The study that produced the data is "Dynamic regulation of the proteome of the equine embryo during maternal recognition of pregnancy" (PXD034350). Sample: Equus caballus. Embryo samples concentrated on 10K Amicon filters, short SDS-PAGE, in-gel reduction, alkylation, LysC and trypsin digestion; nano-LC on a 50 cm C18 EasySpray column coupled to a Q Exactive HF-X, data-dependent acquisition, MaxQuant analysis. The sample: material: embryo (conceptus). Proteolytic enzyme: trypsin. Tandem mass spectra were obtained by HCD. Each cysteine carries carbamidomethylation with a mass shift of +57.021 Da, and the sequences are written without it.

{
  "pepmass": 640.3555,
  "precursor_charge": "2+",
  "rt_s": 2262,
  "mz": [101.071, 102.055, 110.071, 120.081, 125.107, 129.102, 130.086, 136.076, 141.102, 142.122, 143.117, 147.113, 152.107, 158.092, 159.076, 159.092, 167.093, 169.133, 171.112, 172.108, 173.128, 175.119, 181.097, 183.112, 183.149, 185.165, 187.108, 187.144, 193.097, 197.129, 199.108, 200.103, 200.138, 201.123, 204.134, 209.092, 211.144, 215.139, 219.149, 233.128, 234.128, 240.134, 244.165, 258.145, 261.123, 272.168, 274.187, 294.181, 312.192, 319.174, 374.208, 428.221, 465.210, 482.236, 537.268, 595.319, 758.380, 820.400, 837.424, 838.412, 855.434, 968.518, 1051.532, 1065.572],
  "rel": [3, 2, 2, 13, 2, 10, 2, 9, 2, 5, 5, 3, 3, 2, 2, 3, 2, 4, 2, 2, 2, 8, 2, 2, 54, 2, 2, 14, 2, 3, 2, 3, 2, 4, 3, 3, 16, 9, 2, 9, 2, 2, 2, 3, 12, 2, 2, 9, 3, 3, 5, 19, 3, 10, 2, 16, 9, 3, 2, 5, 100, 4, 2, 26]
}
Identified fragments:
ion	m/z
Y immonium	136.076
y1-17	158.092
internal-TP-28	171.112
y1	175.119
internal-TP-18	181.097
internal-PI-28	183.149
a2	187.144
b2-18	197.129
internal-TP	199.108
internal-PI	211.144
b2	215.139
internal-PY-28	233.128
internal-PY	261.123
b3-18	294.181
b3	312.192
y3	319.174
internal-IPY	374.208
y7^2	428.221
y4-17	465.210
y4	482.236
internal-PYIY	537.268
y5	595.319
y6	758.380
y7-18	837.424
y7-17	838.412
y7	855.434
y8	968.518
y9	1065.572
First choice: LTPIPYIYGSR - 0.99
Theoretical neutral mass: 1278.6972 Da
Share of listed intensity explained: 77%
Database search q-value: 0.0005
From protein: Glucose-6-phosphate 1-dehydrogenase (G6PD, F7DMG5)
Position in protein: 517-527
Observed mass: 1278.696 Da